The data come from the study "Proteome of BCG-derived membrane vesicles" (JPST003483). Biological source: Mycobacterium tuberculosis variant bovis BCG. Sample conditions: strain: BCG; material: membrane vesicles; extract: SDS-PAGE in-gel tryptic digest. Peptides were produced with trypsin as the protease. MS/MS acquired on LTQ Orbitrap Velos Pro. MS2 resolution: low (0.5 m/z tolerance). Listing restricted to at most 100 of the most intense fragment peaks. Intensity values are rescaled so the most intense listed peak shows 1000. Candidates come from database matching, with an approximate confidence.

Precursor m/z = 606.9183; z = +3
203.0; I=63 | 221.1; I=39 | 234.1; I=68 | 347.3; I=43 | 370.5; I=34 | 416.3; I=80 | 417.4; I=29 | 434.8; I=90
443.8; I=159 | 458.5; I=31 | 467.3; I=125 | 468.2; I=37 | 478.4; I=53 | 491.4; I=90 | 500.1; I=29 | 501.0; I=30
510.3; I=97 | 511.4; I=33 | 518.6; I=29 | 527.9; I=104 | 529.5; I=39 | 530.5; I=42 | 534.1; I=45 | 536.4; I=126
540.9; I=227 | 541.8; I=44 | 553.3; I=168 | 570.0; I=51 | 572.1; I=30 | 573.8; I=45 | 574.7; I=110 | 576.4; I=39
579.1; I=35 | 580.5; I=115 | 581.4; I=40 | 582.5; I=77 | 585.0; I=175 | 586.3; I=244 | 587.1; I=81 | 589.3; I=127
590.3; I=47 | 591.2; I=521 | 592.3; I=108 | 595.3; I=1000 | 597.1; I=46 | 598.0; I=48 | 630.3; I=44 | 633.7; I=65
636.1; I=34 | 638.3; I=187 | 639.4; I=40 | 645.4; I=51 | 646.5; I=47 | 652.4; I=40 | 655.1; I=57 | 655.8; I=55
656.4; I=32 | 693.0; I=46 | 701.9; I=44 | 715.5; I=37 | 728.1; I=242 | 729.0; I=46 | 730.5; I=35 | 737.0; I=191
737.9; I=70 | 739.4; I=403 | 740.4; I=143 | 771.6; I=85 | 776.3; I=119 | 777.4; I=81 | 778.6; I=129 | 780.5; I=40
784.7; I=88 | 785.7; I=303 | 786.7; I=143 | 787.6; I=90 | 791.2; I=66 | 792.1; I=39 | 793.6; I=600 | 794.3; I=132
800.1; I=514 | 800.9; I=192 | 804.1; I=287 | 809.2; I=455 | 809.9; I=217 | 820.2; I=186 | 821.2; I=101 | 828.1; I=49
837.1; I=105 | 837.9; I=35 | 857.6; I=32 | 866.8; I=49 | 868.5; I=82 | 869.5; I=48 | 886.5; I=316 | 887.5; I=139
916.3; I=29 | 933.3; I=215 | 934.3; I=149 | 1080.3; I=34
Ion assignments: [(234.1, "y_2"), (510.3, "y_4"), (638.3, "y_5"), (739.4, "y_6"), (886.5, "y_7"), (443.8, "y_7++"), (573.8, "y_9++"), (809.2, "y_14++"), (203.0, "b_2"), (572.1, "b_6"), (820.2, "b_8"), (933.3, "b_9"), (467.3, "b_9++"), (1080.3, "b_10"), (540.9, "b_10++"), (591.2, "b_11++"), (793.6, "b_14++"), (837.1, "b_15++"), (491.4, "y_8-H2O++"), (737.0, "y_12++ or b_13++"), (511.4, "y_4 13C"), (639.4, "y_5 13C"), (740.4, "y_6 13C"), (821.2, "b_8 13C"), (887.5, "y_7 13C"), (934.3, "b_9 13C")]
Top hit: SDGSGDTFLFTQYLSK + an iron(III) ion in place of three protons (+52.911 Da) (site open)
Reliability: fairly confident, 90%
Neutral mass: 1817.733 Da